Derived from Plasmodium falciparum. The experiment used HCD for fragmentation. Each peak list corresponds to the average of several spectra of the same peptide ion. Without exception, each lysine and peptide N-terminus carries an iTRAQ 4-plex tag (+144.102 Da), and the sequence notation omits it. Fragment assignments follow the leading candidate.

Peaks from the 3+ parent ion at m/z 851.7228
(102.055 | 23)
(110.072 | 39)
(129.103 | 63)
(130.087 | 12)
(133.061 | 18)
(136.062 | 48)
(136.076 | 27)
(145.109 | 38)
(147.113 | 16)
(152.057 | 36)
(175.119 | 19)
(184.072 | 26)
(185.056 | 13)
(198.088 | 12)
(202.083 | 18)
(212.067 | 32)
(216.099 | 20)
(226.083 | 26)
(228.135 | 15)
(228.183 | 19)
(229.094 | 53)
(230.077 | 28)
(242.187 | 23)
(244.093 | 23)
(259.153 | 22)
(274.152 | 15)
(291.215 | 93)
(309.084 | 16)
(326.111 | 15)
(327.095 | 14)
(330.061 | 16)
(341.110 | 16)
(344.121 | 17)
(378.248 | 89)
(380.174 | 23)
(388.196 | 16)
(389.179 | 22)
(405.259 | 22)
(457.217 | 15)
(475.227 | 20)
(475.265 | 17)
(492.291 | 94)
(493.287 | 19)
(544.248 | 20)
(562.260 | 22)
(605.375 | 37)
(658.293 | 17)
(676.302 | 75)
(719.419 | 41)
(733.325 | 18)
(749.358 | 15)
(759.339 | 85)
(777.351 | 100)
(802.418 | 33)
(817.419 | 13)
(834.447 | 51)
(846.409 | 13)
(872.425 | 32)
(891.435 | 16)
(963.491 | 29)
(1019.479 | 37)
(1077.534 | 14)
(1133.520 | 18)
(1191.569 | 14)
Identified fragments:
m/z 291.22: y1 +K
m/z 378.25: y2 +S
m/z 492.29: y3 +N
m/z 605.38: y4 +L
m/z 719.42: y5 +N
m/z 834.45: y6 +D
m/z 963.49: y7 +E
m/z 1077.53: y8 +N
m/z 1191.57: y9 +N
m/z 274.15: b1 +E
m/z 388.20: b2 +N
m/z 475.23: b3 +S
m/z 562.26: b4 +S
m/z 676.30: b5 +N
m/z 777.35: b6 +T
m/z 1019.48: b8 +IE
m/z 1133.52: b9 +N
m/z 475.27: y3-NH3
m/z 817.42: y6-NH3
m/z 457.22: b3-H2O
m/z 544.25: b4-H2O
m/z 658.29: b5-H2O
m/z 759.34: b6-H2O
m/z 872.43: b7-H2O
m/z 749.36: a6
m/z 184.07: int NS-H2O
m/z 198.09: int NT-H2O
m/z 202.08: int NS
m/z 216.10: int NT
m/z 226.08: int EN-H2O
m/z 228.14: int NL
m/z 229.09: int NN
m/z 230.08: int ND
m/z 244.09: int EN
m/z 344.12: int NND
m/z 102.06: imm(E)
m/z 145.11: intact tag
m/z 493.29: y3+i
Best candidate: ENSSNTIENNDNNEDNLNSK (confidence 0.99)
Modifications: only the fixed ones | Molecular formula: C94[13C]6H161N31[15N]2O45 | Bond coverage: 17 of 19 | Order not fixed by the main ion series: I7-E8, N10-D11